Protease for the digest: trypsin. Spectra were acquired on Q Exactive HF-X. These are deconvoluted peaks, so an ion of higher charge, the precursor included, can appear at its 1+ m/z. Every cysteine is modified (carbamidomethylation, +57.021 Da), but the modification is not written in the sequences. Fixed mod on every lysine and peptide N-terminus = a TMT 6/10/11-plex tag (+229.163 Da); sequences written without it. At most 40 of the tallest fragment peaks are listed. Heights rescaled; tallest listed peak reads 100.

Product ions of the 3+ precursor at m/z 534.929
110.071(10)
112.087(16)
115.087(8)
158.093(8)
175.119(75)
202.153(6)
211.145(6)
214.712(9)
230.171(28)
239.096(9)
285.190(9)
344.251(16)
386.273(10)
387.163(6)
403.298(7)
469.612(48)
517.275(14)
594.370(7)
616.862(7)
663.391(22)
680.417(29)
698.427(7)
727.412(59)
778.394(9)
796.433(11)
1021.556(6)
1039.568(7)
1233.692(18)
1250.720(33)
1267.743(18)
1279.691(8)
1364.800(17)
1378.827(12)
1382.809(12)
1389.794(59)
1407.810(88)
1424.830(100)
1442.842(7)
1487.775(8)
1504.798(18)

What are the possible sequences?
RS(+79.97)RS(+79.97)PLLNDR
Certainty: 99%

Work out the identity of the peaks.
y1: 175.119
y4: 517.275
y6: 727.412
b1: 386.273
y1-NH3: 158.093
y3-NH3: 387.163
y7-H3PO4: 796.433
b4-H3PO4: 778.394
immonium R-NH3: 112.087
cleaved tag: 230.171

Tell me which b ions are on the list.
b1.